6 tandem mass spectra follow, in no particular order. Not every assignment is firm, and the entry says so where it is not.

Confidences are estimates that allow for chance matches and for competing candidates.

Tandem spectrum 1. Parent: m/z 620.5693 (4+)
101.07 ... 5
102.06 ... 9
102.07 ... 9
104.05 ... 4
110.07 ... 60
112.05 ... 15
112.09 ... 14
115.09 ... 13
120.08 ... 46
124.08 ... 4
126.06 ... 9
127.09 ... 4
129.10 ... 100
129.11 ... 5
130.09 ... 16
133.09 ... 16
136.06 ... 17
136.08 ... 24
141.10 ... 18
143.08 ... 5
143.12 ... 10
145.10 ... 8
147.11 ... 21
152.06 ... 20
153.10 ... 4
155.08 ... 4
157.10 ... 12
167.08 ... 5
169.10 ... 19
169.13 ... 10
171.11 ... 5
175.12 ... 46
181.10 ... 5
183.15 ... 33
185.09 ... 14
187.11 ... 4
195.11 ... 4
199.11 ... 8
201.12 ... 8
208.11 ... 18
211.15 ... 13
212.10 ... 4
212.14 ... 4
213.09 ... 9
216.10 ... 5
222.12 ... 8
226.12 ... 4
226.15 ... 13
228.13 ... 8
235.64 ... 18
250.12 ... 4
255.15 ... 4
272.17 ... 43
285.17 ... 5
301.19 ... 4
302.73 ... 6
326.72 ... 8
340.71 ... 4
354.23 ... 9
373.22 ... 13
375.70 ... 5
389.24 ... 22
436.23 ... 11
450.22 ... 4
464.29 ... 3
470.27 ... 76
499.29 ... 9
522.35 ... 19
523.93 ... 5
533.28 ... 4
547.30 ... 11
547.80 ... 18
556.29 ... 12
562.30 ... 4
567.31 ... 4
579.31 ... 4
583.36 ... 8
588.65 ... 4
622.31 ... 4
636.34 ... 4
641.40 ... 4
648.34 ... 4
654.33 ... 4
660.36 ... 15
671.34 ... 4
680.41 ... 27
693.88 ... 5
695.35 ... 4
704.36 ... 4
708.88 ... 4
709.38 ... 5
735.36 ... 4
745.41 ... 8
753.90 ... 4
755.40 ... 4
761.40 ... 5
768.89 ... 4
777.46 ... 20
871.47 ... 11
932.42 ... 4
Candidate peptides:
1) QPKPQGHLRS(+79.97)PKST(+79.97)PPLPPTR | possible
2) QPKPQGHLRS(+79.97)PKS(+79.97)TPPLPPTR | unlikely
3) QPKPQGHLRSPKS(+79.97)T(+79.97)PPLPPTR | unlikely
The fragments leave the site open.
Interpreted peaks, assuming the first:
- y4, 470.27
- immonium H, 110.07
- y1, 175.12
- y6, 680.41
- y7++, 389.24
- y7, 777.46
- b3-NH3++, 169.10
- b2-H2O, 208.11
- y4++, 235.64
- immonium R-NH3, 112.09
- y3, 373.22
- internal QGHL, 436.23
- y5, 583.36
- a1, 101.07
- immonium R, 129.11
- b12-H2O++ M+1, 709.38
- b13++, 761.40
- b5-NH3, 562.30
- b2, 226.12
- b7-H2O, 755.40
- b12-H2O++, 708.88
- b6, 636.34
- b19+++, 735.36
- y6++, 340.71

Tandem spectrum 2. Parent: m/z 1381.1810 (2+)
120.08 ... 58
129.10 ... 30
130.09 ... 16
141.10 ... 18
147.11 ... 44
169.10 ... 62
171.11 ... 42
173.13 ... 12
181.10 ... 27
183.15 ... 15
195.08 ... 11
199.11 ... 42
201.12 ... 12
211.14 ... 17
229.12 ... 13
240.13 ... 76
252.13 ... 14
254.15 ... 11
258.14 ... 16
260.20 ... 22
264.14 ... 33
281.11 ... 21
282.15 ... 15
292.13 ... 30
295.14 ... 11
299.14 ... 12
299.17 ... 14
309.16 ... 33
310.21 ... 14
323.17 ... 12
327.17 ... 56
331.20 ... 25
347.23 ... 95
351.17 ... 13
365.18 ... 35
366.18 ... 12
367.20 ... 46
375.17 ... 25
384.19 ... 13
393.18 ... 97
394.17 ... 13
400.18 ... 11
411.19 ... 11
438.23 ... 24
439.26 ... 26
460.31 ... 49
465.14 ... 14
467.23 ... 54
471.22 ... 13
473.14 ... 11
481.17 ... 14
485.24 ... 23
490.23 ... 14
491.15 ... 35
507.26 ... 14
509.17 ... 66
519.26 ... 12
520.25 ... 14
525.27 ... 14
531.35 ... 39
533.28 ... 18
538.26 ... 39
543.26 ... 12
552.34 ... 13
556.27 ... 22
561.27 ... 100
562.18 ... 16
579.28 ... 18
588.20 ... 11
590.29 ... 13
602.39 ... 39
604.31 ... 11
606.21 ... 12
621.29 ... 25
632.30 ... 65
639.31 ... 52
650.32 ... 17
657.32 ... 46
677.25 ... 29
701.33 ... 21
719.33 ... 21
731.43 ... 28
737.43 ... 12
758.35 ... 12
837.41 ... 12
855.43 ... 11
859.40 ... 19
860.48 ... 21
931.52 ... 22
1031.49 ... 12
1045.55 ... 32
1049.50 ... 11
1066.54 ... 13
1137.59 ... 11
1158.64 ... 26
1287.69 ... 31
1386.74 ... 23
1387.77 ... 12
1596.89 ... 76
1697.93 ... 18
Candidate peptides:
1) (+42.01)-ST(+79.97)PTPAASGTATPIVELNAEEAALSLK | likely
2) (+42.01)-STPT(+79.97)PAASGTATPIVELNAEEAALSLK | unlikely
3) (+42.01)-S(+79.97)TPTPAASGTATPIVELNAEEAALSLK | unlikely
The fragments leave the site open.
Interpreted peaks, assuming the first:
- y3, 347.23
- y15, 1596.89
- internal PAA, 240.13
- b4, 509.17
- internal PAAS, 327.17
- y4, 460.31
- internal PTPA, 367.20
- y1, 147.11
- y6, 602.39
- y5, 531.35
- b4-H2O, 491.15
- y10, 1045.55
- y12, 1287.69
- y1-H2O, 129.10
- b6, 677.25
- y7, 731.43
- internal PIVE, 439.26
- y11, 1158.64
- internal PTPAA, 438.23
- y13, 1386.74
- internal PAASGT, 485.24
- y2, 260.20
- y9, 931.52
- y8, 860.48
- b6-H3PO4, 579.28
- y16, 1697.93
- b7-H3PO4, 650.32
- y1-NH3, 130.09
- internal LNA, 299.17
- internal PTPAAS, 525.27
- a4, 481.17
- internal PIV, 310.21
- internal PIVEL, 552.34
- internal PAASG, 384.19
- b5, 606.21
- b5-H2O, 588.20
- b4-H3PO4, 411.19

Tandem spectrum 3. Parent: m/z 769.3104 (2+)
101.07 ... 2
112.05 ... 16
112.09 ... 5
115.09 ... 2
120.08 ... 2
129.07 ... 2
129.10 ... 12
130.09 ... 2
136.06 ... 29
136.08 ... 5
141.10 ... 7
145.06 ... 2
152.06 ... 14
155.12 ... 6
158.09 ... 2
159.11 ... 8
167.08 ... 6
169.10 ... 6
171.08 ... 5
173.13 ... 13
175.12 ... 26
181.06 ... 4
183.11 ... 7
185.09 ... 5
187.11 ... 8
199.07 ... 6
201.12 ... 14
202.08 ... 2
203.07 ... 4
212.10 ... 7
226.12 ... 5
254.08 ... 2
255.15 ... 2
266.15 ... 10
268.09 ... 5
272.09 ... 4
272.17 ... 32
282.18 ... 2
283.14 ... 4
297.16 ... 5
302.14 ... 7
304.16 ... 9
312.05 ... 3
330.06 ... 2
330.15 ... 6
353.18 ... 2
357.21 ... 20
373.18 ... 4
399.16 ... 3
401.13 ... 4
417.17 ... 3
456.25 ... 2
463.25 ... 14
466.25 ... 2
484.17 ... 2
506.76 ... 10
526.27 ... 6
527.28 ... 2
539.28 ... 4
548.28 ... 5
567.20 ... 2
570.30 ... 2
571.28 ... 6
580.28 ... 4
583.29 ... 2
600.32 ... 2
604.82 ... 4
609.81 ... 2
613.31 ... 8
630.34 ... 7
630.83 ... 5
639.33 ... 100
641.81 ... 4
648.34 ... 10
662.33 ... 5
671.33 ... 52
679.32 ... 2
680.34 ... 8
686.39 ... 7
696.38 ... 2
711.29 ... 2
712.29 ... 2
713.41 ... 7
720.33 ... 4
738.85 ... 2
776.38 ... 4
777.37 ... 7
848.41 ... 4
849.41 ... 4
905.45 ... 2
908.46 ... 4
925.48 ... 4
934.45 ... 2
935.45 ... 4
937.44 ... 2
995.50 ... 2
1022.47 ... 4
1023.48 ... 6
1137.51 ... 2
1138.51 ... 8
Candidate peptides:
1) S(+79.97)LM(+15.99)SPDIARS(+79.97)ER | probable
2) SLM(+15.99)S(+79.97)PDIARS(+79.97)ER | unlikely
The fragments leave the site open.
Interpreted peaks, assuming the first:
- y1, 175.12
- y6-H3PO4++, 357.21
- y8-H3PO4++, 463.25
- y9-H3PO4++, 506.76
- y2, 304.16
- y6-H3PO4, 713.41
- b2-H3PO4, 183.11
- b3-H3PO4, 330.15
- y8, 1023.48
- immonium R-NH3, 112.09
- prec-H3PO4++, 720.33
- y10-H3PO4++, 580.28
- y3-H3PO4, 373.18
- y8-H3PO4, 925.48
- b4-H3PO4, 417.17
- y1-NH3, 158.09
- y5-H3PO4, 600.32

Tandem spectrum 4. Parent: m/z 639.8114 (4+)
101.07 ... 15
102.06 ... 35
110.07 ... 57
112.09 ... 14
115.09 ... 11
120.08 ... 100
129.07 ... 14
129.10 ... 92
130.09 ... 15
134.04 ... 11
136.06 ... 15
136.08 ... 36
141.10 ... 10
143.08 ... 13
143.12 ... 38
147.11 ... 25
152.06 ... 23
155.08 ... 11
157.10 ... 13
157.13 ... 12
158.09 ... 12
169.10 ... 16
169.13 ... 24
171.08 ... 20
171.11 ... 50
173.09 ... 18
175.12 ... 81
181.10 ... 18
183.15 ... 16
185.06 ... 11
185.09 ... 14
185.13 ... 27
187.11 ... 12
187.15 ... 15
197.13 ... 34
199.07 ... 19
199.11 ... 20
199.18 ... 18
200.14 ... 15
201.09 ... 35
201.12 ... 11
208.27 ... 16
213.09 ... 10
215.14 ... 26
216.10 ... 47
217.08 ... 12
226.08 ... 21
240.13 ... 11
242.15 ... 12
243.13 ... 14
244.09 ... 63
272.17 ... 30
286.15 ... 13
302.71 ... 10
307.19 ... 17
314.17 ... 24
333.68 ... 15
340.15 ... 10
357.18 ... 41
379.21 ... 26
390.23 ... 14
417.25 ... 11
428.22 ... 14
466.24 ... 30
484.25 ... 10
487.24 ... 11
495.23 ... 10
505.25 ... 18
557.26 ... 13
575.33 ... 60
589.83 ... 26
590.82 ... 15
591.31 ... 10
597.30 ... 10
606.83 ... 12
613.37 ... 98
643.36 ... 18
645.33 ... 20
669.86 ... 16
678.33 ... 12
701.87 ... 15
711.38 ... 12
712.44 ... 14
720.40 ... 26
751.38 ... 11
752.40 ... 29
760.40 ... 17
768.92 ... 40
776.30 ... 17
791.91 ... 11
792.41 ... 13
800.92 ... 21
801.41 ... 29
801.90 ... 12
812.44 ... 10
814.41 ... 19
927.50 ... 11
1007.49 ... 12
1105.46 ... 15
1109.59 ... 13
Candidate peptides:
1) NELAELTSPTLTRPGSM(+15.99)S(+79.97)PVGFR | likely
2) NELAELTSPTLTRPGS(+79.97)M(+15.99)SPVGFR | unlikely
3) NELAELTSPTLT(+79.97)RPGSM(+15.99)SPVGFR | unlikely
The fragments leave the site open.
Interpreted peaks, assuming the first:
- immonium F, 120.08
- y1, 175.12
- b2, 244.09
- y5, 575.33
- a2, 216.10
- b3, 357.18
- immonium E, 102.06
- y14-H3PO4++, 752.40
- y15-H3PO4++ M+1, 801.41
- y3, 379.21
- internal ELA, 314.17
- y15-H3PO4++, 800.92
- b2-H2O, 226.08
- y12-H3PO4++, 645.33
- y13-H3PO4++, 701.87
- b4, 428.22
- immonium R-NH3, 112.09
- b5, 557.26
- y1-NH3, 158.09
- b3-NH3, 340.15

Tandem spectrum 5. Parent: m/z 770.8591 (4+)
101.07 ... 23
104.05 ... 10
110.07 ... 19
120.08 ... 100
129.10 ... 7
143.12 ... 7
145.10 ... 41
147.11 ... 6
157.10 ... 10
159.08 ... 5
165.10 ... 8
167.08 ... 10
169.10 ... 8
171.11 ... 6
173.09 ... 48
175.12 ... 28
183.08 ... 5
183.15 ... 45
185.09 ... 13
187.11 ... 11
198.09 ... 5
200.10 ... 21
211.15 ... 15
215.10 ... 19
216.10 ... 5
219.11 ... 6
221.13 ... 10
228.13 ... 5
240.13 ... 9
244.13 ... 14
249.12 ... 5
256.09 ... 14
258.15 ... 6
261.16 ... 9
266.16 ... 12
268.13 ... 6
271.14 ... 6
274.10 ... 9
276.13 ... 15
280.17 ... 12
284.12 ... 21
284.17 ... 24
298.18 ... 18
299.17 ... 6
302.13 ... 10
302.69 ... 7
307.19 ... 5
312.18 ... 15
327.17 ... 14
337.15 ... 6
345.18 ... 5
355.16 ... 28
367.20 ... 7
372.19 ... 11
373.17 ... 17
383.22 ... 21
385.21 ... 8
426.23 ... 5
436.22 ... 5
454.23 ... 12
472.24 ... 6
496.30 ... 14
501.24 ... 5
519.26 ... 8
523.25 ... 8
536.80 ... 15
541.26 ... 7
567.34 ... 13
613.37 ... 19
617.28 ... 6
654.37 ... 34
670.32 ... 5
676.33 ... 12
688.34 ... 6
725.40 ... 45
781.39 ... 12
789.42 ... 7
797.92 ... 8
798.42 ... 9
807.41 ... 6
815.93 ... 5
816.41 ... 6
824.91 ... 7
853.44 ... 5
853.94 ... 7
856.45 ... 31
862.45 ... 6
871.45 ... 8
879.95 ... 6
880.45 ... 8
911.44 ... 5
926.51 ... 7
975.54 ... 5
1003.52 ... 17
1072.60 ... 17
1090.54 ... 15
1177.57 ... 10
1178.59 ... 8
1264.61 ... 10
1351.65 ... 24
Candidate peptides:
1) TAAQFSVS(+79.97)PSTFQSPISSSSFMASALAHR | likely
2) TAAQFS(+79.97)VSPSTFQSPISSSSFMASALAHR | unlikely
3) TAAQFSVSPS(+79.97)TFQSPISSSSFMASALAHR | unlikely
The fragments leave the site open.
Interpreted peaks, assuming the first:
- immonium F, 120.08
- b2, 173.09
- internal PI-CO, 183.15
- y7, 725.40
- a2, 145.10
- y6, 654.37
- y8, 856.45
- b4-NH3, 355.16
- y1, 175.12
- y5++, 284.17
- y13, 1351.65
- immonium Q, 101.07
- internal AQ, 200.10
- y3, 383.22
- immonium H, 110.07
- internal SPI, 298.18
- y9, 1003.52
- y10, 1090.54
- internal PI, 211.15
- internal QF, 276.13
- y2, 312.18
- b3, 244.13
- y4, 496.30
- y5, 567.34
- internal PS, 185.09
- y15++, 781.39
- internal SPI-H2O, 280.17
- y13++, 676.33
- internal SV, 187.11
- b4, 372.19
- y11, 1177.57
- y12, 1264.61
- internal PS-CO, 157.10
- internal PS-H2O, 167.08
- internal TF-CO, 221.13
- immonium M, 104.05
- y17-H2O++ M+1, 880.45
- internal SV-H2O, 169.10
- b9-H3PO4, 871.45
- internal SPIS, 385.21
- b5, 519.26
- y16++, 824.91
- internal PISSS, 472.24
- internal AAQ, 271.14
- y17-H2O++, 879.95
- b7-NH3, 688.34
- internal QS, 216.10
- internal QSPI, 426.23
- internal QS-H2O, 198.09
- internal AS, 159.08
- b5-H2O, 501.24
- internal TF, 249.12

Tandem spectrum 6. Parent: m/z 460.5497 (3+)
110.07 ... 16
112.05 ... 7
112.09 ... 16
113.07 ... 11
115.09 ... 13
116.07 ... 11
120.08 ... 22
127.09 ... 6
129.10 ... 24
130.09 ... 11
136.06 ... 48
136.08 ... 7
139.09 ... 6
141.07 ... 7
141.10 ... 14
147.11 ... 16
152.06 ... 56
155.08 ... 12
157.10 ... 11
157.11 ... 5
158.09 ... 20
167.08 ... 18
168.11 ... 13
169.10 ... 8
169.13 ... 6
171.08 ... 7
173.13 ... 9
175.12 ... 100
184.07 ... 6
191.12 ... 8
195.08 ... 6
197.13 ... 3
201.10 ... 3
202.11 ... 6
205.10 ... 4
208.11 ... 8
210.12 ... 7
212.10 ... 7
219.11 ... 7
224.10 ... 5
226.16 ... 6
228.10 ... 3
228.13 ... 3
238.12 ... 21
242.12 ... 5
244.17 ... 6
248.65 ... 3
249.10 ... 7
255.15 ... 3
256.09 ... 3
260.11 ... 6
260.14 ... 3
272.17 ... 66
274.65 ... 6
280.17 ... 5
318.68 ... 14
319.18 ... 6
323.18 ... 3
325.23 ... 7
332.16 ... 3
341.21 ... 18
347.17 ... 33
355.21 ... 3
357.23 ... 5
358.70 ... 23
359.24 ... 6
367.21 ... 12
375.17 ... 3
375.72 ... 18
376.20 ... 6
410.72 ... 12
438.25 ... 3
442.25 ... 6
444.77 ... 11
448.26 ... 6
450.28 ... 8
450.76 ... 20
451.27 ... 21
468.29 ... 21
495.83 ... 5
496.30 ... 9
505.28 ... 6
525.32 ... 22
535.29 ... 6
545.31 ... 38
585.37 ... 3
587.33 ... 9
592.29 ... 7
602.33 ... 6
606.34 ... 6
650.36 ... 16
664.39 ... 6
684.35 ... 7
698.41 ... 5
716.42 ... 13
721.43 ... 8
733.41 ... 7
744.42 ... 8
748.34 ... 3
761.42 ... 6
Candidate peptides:
1) VQS(+79.97)APNTPGFGPK | possible
2) VQSAPNT(+79.97)PGFGPK | possible
The fragments leave the site open.
Interpreted peaks, assuming the first:
- y1-H2O, 129.10
- immonium F, 120.08
- y1, 147.11
- y1-NH3, 130.09
- b2-H2O, 210.12
- y2-H2O, 226.16
- y2, 244.17
- y5, 505.28
- y6, 602.33
- y4, 448.26
- b2, 228.13

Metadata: Sampled organism(s): Neurospora crassa. The peptides come from proteins digested with trypsin. Instrument | Q Exactive.